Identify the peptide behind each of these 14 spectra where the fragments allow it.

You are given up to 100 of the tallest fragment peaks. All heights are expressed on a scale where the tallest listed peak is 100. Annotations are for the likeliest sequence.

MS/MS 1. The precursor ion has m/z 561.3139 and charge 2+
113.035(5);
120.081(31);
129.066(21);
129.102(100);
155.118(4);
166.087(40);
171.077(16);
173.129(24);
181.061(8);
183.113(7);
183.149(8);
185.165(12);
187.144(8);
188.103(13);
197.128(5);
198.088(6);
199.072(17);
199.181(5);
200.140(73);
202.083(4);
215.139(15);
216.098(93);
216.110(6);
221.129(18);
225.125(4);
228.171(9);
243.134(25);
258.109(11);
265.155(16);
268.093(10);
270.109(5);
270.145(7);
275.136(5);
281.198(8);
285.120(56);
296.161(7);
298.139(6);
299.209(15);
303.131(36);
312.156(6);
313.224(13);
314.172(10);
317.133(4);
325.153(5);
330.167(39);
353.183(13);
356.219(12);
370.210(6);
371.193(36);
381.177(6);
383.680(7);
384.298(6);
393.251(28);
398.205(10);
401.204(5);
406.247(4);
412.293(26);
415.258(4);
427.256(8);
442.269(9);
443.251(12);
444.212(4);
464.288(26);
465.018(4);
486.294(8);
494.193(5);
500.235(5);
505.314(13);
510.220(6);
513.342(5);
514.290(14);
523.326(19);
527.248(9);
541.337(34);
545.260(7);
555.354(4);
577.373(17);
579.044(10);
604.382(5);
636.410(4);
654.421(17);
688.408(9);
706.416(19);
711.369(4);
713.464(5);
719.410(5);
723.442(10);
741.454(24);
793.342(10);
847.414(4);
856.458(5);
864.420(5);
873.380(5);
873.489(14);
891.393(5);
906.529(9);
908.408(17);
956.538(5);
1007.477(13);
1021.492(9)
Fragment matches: 166.087 y1, 265.155 y2, 393.251 y3, 464.288 y4, 577.373 y5, 706.416 y6, 906.529 y8, 216.098 b2, 303.131 b3, 545.260 b5, 956.538 b9, 688.408 y6-H2O, 198.088 b2-H2O, 199.072 b2-NH3, 285.120 b3-H2O, 398.205 b4-H2O, 527.248 b5-H2O, 711.369 b7-H2O, 188.103 a2, 275.136 a3, 296.161 internal EIA-H2O, 299.209 internal AKV, 312.156 internal SLE-H2O, 313.224 internal IAK, 314.172 internal EIA, 330.167 internal SLE, 356.219 internal LEI, 412.293 internal IAKV, 427.256 internal LEIA, 442.269 internal EIAK, 443.251 internal SLEI, 444.212 internal NSLE, 120.081 imm(F)
What it could be: {"TNSLEIAKVF": "99%"}
Calculated mass: 1120.6128 Da; Explained intensity: 43%; Backbone bonds with an ion: 8 of 9; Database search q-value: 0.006; Protein match: DUF38 domain-containing protein (fbxa-72, A0A0K3ARZ7); Species: Caenorhabditis elegans; Observed mass: 1120.613 Da

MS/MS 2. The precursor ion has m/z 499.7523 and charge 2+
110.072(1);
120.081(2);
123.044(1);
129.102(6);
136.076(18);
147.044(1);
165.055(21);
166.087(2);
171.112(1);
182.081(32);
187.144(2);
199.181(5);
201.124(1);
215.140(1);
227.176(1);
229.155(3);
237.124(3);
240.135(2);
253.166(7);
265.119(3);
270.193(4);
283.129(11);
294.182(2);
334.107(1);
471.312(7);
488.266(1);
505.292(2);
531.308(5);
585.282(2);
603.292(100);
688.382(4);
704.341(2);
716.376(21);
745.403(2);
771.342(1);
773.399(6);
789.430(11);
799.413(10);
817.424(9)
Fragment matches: 182.081 y1, 283.129 y2, 270.193 b2, 488.266 b4, 603.292 b5, 716.376 b6, 817.424 b7, 265.119 y2-H2O, 253.166 b2-NH3, 585.282 b5-H2O, 799.413 b7-H2O, 688.382 a6, 789.430 a7, 187.144 internal IT-CO, 215.140 internal IT, 334.107 internal MSD, 136.076 imm(Y)
What it could be: {"LRMSDITY": "95%"}
Calculated mass: 997.4903 Da; Explained intensity: 76%; Backbone bonds with an ion: 5 of 7; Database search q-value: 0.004; Protein match: Failed axon connections homolog (faxc-2, Q9NAG5); Species: Caenorhabditis elegans; Observed mass: 997.490 Da

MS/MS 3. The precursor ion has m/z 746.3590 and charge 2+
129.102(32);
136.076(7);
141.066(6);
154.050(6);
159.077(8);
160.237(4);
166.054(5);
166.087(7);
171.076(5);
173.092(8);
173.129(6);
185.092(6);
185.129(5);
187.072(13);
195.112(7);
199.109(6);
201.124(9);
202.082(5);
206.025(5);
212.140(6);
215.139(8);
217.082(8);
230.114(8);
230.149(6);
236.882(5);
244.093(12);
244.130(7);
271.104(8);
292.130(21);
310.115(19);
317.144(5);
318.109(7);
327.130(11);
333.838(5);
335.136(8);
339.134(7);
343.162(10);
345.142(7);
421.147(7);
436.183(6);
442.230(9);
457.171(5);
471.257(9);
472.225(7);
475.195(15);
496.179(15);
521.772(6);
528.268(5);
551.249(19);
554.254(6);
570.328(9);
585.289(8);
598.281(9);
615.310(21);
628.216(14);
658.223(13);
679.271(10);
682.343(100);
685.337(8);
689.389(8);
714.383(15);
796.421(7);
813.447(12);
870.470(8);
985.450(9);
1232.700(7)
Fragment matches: none made
What it could be: unidentified
Observed mass: 1490.703 Da

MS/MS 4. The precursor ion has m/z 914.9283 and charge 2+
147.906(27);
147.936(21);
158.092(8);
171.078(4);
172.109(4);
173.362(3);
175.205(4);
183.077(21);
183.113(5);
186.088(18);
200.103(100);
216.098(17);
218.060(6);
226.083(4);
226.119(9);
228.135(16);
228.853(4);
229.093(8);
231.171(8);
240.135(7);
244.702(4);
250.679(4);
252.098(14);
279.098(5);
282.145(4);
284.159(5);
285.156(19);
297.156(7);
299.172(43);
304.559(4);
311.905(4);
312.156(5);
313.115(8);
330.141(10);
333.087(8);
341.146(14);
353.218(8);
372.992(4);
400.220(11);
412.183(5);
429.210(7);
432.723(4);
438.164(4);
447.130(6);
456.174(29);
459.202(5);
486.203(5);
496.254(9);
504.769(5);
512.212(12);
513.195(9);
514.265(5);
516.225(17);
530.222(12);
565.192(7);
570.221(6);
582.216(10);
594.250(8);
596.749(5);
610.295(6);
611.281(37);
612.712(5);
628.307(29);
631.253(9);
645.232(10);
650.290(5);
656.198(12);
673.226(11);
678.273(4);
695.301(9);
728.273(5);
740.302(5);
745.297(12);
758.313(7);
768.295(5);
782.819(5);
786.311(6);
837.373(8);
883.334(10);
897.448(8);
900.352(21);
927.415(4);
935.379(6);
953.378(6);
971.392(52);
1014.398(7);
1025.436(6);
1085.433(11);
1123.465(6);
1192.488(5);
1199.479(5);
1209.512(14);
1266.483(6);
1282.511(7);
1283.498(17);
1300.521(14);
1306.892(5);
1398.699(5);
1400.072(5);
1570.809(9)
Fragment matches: 231.171 y2, 200.103 b2, 299.172 b3, 400.220 b4, 514.265 b5, 628.307 b6, 1300.521 b12, 183.077 b2-NH3, 282.145 b3-NH3, 496.254 b5-H2O, 610.295 b6-H2O, 611.281 b6-NH3, 837.373 b8-NH3, 1123.465 b11-NH3, 1282.511 b12-H2O, 1283.498 b12-NH3, 172.109 a2, 285.156 internal NAV, 330.141 internal TNN, 333.087 internal DGC[+57.0215], 341.146 internal NPE, 429.210 internal VTNN, 447.130 internal NDGC[+57.0215], 456.174 internal PEND, 459.202 internal C[+57.0215]INA, 513.195 internal PENDG, 673.226 internal PENDGC[+57.0215]
What it could be: {"AQVTNNPENDGC[+57.0215]INAVL": "90%"}
Calculated mass: 1827.8421 Da; Explained intensity: 42%; Backbone bonds with an ion: 7 of 16; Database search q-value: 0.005; Protein match: Ribosome biogenesis protein NSA2 homolog (CELE_W09C5.1, G5EFH0); Species: Caenorhabditis elegans; Observed mass: 1827.842 Da

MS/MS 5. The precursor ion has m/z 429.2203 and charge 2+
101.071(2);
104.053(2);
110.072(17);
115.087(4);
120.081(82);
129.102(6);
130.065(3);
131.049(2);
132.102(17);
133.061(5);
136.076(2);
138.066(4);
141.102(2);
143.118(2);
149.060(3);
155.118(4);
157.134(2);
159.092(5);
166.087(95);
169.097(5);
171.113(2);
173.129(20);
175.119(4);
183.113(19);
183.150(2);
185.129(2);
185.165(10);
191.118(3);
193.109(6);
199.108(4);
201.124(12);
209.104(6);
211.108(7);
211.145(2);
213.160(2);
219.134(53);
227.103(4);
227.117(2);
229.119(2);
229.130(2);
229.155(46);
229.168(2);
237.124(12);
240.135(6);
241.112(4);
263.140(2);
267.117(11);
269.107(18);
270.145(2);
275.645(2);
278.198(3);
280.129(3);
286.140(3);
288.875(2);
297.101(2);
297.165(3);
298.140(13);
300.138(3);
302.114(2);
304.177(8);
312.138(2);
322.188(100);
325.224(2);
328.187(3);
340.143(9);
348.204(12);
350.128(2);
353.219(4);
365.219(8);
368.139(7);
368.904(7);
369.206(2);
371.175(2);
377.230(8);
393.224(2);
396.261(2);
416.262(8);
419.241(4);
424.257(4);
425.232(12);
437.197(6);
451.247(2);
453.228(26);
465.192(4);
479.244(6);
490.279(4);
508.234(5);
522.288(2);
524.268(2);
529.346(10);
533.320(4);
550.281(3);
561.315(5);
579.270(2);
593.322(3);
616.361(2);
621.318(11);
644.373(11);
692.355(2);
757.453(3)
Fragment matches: 166.087 y1, 237.124 y2, 185.129 b2, 322.188 b3, 453.228 b4, 227.117 b4^2+, 550.281 b5, 275.645 b5^2+, 621.318 b6, 692.355 b7, 304.177 b3-H2O, 157.134 a2, 425.232 a4, 522.288 a5, 593.322 a6, 141.102 internal PA-CO, 169.097 internal PA, 209.104 internal AH, 240.135 internal PAA, 241.112 internal HM-CO, 269.107 internal HM, 300.138 internal MPA, 340.143 internal AHM, 371.175 internal MPAA, 437.197 internal AHMP, 104.053 imm(M), 110.072 imm(H), 120.081 imm(F)
What it could be: {"LAHMPAAF": "90%"}
Calculated mass: 856.4265 Da; Explained intensity: 50%; Backbone bonds with an ion: 6 of 7; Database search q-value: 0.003; Protein match: NADP-dependent oxidoreductase domain-containing protein (C07D8.6, P91020); Species: Caenorhabditis elegans; Observed mass: 856.426 Da

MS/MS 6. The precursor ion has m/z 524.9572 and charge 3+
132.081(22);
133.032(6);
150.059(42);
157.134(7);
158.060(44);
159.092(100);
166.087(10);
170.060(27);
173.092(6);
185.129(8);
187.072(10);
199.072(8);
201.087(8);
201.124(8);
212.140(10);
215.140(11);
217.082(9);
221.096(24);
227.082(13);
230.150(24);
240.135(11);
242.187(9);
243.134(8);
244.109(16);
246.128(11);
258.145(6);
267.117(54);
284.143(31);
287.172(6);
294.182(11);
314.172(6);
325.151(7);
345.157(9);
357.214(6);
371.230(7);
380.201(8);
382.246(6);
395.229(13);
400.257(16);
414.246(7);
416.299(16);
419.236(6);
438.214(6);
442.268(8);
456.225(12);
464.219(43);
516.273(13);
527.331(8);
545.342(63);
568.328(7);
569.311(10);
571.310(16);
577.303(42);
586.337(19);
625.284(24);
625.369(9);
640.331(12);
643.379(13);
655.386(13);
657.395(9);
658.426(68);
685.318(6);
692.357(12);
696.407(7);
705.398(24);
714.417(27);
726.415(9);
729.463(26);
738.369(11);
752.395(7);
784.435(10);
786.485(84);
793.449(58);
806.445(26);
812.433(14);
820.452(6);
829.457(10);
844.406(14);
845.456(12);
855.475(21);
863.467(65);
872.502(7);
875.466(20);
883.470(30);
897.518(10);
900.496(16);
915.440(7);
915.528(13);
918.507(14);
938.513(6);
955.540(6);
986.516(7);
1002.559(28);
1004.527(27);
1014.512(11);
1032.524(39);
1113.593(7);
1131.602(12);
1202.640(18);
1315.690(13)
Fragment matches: none made
What it could be: unknown
Observed mass: 1571.850 Da

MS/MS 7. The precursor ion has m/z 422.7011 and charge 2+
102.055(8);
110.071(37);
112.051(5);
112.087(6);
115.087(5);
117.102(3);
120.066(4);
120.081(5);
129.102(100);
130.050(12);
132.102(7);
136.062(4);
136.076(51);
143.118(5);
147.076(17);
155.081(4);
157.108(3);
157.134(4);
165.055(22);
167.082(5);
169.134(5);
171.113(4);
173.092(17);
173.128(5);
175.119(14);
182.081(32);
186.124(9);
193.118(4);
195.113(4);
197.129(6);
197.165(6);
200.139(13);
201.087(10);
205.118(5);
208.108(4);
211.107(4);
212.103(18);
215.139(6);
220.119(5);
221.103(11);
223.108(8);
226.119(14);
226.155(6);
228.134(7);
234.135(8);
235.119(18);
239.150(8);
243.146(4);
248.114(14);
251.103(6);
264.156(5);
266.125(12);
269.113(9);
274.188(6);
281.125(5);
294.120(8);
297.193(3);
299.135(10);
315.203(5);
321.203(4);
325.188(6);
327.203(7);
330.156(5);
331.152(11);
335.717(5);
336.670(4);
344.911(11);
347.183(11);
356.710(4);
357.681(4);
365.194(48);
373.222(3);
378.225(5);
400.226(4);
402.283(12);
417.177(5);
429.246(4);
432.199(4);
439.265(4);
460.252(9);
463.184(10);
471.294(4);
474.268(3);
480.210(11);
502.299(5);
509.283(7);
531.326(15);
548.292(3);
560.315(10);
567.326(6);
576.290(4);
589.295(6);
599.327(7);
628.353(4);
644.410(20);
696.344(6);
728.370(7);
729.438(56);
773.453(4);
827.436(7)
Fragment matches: 182.081 y1, 269.113 y2, 480.210 y4, 228.134 b2, 365.194 b3, 576.290 b5, 251.103 y2-H2O, 463.184 y4-NH3, 211.107 b2-NH3, 347.183 b3-H2O, 200.139 a2, 548.292 a5, 281.125 internal PNS-H2O, 299.135 internal PNS, 110.071 imm(H), 136.076 imm(Y)
What it could be: {"VQHPNSY": "35%"}
Observed mass: 843.388 Da

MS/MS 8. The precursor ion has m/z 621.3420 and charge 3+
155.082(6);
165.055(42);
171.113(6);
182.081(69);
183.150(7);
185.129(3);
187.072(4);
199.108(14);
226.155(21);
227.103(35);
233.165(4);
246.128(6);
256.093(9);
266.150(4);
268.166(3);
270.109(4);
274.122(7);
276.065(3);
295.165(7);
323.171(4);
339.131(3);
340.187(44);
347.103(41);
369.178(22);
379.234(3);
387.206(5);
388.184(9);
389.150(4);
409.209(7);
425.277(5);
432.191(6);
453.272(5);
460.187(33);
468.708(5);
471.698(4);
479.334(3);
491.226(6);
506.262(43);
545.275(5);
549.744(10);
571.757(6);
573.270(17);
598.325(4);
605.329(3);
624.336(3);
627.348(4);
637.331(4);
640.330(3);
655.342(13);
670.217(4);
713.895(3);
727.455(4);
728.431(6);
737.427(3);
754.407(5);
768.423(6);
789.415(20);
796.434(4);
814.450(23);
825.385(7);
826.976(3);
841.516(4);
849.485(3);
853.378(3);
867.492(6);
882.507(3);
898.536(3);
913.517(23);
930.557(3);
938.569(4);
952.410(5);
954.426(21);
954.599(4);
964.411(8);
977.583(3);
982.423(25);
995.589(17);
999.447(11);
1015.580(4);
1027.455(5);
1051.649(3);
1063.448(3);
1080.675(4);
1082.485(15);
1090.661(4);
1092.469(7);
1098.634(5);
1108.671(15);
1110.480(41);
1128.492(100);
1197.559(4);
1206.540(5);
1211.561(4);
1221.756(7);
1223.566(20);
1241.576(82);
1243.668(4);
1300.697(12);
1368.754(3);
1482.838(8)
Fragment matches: 182.081 y1, 295.165 y2, 187.072 b2, 347.103 b3, 460.187 b4, 573.270 b5, 814.450 b7, 913.517 b8, 1243.668 b11, 1300.697 b12, 796.434 b7-H2O, 432.191 a4, 545.275 a5, 268.166 internal GPI, 270.109 internal DGP, 387.206 internal C[+57.0215]LI, 388.184 internal KSDG, 389.150 internal DC[+57.0215]L
What it could be: {"ADC[+57.0215]LIKIVKSDGPIGLY": "99%"}
Calculated mass: 1861.0019 Da; Explained intensity: 23%; Backbone bonds with an ion: 10 of 16; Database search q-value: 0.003; Observed mass: 1861.004 Da

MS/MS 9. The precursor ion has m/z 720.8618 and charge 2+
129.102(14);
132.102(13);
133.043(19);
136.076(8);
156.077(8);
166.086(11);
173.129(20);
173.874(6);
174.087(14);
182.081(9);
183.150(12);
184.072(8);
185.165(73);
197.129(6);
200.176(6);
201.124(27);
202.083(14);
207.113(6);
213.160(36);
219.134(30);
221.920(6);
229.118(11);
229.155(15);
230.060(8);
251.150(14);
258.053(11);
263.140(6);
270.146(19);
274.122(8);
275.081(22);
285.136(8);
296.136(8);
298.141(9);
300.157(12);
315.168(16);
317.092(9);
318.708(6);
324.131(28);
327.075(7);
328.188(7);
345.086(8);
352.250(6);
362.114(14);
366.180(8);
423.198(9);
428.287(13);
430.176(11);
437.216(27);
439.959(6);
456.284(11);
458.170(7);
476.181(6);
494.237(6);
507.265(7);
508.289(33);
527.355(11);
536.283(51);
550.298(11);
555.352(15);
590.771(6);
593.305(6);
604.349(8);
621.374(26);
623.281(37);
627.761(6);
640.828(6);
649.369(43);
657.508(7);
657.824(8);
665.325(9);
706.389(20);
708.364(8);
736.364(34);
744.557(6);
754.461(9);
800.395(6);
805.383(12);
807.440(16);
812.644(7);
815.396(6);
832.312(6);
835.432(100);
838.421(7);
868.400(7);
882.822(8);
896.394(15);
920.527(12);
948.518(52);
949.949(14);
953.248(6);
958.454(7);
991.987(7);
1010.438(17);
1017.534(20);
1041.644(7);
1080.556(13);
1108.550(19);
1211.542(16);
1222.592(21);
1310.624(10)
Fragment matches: 132.102 y1, 219.134 y2, 213.160 b2, 536.283 b5, 649.369 b6, 706.389 b7, 835.432 b8, 948.518 b9, 1108.550 b10, 1222.592 b11, 201.124 y2-H2O, 315.168 y3-H2O, 476.181 y4-NH3, 1211.542 y11-NH3, 185.165 a2, 508.289 a5, 621.374 a6, 807.440 a8, 920.527 a9, 1080.556 a10, 300.157 internal LGE, 324.131 internal ADH, 362.114 internal C[+57.0215]NS, 366.180 internal DHL, 423.198 internal VADH, 437.216 internal ADHL, 133.043 imm(C(cam))
What it could be: {"IVADHLGELC[+57.0215]NSL": "99%"}
Calculated mass: 1439.7079 Da; Explained intensity: 50%; Backbone bonds with an ion: 9 of 12; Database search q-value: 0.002; Protein match: Chondroitin proteoglycan 4 domain-containing protein (CELE_F18A1.7, Q19536); Species: Caenorhabditis elegans; Observed mass: 1439.709 Da

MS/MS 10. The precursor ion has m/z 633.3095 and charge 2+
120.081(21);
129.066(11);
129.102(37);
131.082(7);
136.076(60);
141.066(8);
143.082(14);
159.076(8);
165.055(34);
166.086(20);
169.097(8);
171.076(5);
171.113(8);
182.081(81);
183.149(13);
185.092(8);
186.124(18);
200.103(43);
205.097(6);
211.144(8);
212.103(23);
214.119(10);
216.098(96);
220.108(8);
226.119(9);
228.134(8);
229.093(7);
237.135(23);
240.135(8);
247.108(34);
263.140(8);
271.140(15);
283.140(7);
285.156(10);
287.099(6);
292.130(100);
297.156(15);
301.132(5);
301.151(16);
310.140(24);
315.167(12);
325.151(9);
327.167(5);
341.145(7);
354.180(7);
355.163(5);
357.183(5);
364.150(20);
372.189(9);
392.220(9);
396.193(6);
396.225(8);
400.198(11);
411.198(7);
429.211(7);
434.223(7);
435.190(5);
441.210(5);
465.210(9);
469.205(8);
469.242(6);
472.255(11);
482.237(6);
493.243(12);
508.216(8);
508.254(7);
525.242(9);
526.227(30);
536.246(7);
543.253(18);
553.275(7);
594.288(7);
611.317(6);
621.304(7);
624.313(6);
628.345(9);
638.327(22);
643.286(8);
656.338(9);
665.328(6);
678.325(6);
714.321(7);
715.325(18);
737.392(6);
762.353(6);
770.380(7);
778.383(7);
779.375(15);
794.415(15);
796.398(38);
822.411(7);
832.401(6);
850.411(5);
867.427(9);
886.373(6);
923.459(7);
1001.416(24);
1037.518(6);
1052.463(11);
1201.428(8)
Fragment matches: none made
What it could be: unidentified
Observed mass: 1264.604 Da

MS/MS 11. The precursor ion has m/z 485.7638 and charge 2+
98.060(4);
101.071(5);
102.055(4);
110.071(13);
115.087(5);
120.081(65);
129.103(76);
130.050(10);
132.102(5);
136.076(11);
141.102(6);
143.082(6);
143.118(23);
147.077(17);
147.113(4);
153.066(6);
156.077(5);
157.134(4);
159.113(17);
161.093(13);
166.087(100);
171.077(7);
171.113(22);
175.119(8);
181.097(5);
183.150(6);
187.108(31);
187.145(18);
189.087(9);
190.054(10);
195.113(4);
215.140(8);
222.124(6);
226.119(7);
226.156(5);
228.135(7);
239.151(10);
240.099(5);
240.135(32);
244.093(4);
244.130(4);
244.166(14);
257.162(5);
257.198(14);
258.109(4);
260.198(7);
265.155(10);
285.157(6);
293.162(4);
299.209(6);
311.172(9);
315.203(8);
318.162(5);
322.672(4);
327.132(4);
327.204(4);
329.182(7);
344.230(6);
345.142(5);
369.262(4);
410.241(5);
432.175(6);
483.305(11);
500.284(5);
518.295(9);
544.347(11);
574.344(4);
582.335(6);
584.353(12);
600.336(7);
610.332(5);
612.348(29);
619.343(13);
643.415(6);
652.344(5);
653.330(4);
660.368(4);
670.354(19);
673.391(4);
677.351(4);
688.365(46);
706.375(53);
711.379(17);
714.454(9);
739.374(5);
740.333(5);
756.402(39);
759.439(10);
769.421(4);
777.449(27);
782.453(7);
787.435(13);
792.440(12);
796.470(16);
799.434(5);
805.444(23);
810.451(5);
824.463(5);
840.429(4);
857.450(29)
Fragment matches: 166.087 y1, 265.155 y2, 257.198 b2, 344.230 b3, 518.295 b5, 619.343 b6, 706.375 b7, 805.444 b8, 327.204 b3-NH3, 500.284 b5-H2O, 688.365 b7-H2O, 787.435 b8-H2O, 777.449 a8, 120.081 imm(F)
What it could be: {"KKSSSTSVF": "95%"}
Calculated mass: 969.5131 Da; Explained intensity: 31%; Backbone bonds with an ion: 6 of 8; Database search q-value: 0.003; Protein match: Pumilio domain-containing protein 12 (puf-12, Q09622); Species: Caenorhabditis elegans; Observed mass: 969.513 Da

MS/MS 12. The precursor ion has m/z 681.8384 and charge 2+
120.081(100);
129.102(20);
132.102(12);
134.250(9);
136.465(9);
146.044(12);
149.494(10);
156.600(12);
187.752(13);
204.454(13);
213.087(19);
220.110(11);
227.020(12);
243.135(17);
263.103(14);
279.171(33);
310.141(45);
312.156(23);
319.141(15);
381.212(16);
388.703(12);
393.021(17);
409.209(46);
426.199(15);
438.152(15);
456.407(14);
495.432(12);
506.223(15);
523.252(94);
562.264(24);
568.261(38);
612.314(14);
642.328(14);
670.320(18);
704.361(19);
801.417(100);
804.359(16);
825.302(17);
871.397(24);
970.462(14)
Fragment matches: 132.102 y1, 279.171 y2, 704.361 y6, 801.417 y7, 562.264 b5, 871.397 b8, 970.462 b9, 310.141 internal PPD, 312.156 internal PDV, 319.141 internal NGF, 409.209 internal PPDV, 426.199 internal PDVN, 523.252 internal PPDVN, 670.320 internal PPDVNF, 120.081 imm(F)
What it could be: {"DKNGFPPDVNFL": "95%"}
Calculated mass: 1361.6616 Da; Explained intensity: 61%; Backbone bonds with an ion: 6 of 11; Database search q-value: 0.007; Observed mass: 1361.662 Da

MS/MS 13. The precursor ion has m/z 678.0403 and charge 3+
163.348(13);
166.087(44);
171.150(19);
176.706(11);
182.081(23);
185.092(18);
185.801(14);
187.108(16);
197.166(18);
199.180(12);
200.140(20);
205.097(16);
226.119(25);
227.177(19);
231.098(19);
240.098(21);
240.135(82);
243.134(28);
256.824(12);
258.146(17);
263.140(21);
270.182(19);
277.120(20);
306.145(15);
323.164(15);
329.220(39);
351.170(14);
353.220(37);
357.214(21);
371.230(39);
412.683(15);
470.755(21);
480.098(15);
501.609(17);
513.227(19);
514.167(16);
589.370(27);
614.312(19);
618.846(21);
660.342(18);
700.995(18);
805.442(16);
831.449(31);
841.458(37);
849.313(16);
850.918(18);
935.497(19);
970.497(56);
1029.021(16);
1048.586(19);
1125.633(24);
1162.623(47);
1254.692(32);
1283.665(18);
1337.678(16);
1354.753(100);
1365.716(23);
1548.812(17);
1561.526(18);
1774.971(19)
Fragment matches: 166.087 y1, 935.497 y7, 1048.586 y8, 1162.623 y9, 1548.812 y12, 831.449 y13^2+, 1774.971 y14, 258.146 b2, 371.230 b3, 277.120 y2-H2O, 240.135 b2-H2O, 353.220 b3-H2O
What it could be: {"EKLIEEKNIERINKEF": "99%"}
Calculated mass: 2031.1001 Da; Explained intensity: 27%; Backbone bonds with an ion: 7 of 15; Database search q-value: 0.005; Protein match: Protein isy-1 (isy-1, Q20716); Species: Caenorhabditis elegans; Observed mass: 2031.099 Da

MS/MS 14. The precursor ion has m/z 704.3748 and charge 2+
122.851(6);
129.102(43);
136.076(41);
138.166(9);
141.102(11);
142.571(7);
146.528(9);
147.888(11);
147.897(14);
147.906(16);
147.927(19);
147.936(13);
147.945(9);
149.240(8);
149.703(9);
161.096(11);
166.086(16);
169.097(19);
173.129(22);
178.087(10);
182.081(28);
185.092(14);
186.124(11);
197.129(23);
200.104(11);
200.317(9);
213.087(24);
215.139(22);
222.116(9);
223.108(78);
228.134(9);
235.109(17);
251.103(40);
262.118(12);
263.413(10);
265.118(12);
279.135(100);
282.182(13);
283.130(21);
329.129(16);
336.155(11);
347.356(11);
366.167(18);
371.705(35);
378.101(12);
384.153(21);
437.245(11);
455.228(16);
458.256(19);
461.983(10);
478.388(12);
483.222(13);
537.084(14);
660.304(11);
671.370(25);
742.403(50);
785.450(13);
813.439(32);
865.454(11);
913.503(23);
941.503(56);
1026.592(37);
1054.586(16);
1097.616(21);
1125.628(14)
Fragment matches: 182.081 y1, 283.130 y2, 458.256 b4, 671.370 b6, 742.403 b7, 371.705 b7^2+, 813.439 b8, 941.503 b9, 1054.586 b10, 1125.628 b11, 265.118 y2-H2O, 336.155 y3-H2O, 785.450 a8, 913.503 a9, 1026.592 a10, 136.076 imm(Y)
What it could be: {"RAMVVNAAQLATY": "99%"}
Calculated mass: 1406.7340 Da; Explained intensity: 34%; Backbone bonds with an ion: 8 of 12; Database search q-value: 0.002; Protein match: Mitochondrial 2-oxoglutarate/malate carrier protein (misc-1, P90992); Species: Caenorhabditis elegans; Observed mass: 1406.735 Da

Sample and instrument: The biological source of the sample is Caenorhabditis elegans. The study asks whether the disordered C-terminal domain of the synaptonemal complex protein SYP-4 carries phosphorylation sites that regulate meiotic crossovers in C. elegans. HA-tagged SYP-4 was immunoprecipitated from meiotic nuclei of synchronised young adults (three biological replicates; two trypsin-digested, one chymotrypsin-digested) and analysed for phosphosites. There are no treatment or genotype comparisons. Meiotic nuclei isolated from young adults; anti-HA immunoprecipitation of SYP-4::HA, SDS-PAGE, in-gel trypsin or chymotrypsin digestion; nanoLC C18 (HSS T3) coupled to Orbitrap Fusion Lumos, positive mode, data-dependent MS/MS; Mascot search with phospho (STY). The digesting enzyme was chymotrypsin.